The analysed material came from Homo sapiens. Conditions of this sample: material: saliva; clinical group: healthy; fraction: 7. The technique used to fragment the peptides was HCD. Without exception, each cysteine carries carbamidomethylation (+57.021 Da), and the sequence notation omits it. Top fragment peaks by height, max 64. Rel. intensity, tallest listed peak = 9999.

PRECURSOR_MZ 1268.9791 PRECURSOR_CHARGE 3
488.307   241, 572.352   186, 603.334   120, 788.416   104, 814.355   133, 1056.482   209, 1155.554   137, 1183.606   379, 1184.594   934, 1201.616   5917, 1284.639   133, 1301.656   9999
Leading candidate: NEKITMQNLN(deam)DRLASYLDKVRALEEANADLEVK
Reliability: very low
Alternative assignments: NEKITMQN(deam)LNDRLASYLDKVRALEEANADLEVK - very low; N(deam)EKITMQNLNDRLASYLDKVRALEEANADLEVK - very low; NEKITMQ(deam)NLNDRLASYLDKVRALEEANADLEVK - very low
The site of the modification is ambiguous.
Peak assignments for the first candidate: 488.307 is y4+, 603.334 is y5+, 788.416 is y7+, 1284.639 is y12-NH3+, 1301.656 is y12+